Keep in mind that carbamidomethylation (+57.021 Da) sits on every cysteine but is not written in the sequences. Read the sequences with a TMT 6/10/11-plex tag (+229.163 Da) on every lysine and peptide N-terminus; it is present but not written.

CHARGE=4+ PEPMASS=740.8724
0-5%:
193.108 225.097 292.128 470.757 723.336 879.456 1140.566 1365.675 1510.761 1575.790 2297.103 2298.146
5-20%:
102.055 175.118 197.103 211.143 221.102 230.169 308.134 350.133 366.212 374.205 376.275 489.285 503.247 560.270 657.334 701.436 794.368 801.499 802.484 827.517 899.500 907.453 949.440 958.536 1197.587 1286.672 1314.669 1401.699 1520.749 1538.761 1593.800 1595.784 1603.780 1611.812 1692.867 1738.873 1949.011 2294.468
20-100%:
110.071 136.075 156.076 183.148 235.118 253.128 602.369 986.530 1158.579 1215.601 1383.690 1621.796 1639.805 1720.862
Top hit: TTGVVFDSGDGVSHNVPIYEGYALPH (0.60)
Observed mass: 2959.460 Da
Peak identities: 102.055 -> E immonium, 110.071 -> H immonium, 136.075 -> Y immonium, 156.076 -> y1, 230.169 -> intact tag, 235.118 -> y2-H2O, 253.128 -> y2, 292.128 -> int. GYA, 350.133 -> int. FDS, 366.212 -> y3, 374.205 -> int. PIY, 489.285 -> b3, 503.247 -> int. PIYE, 560.270 -> int. PIYEG, 657.334 -> y6, 723.336 -> int. PIYEGY, 949.440 -> y8

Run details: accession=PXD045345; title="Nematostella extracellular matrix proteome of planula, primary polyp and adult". Sampled organism(s): Nematostella vectensis. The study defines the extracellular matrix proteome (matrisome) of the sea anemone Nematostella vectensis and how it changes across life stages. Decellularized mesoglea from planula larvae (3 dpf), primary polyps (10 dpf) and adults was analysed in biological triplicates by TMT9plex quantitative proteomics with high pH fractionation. Sample details: material: decellularized mesoglea (extracellular matrix). enzyme=trypsin. Instrument = Q Exactive.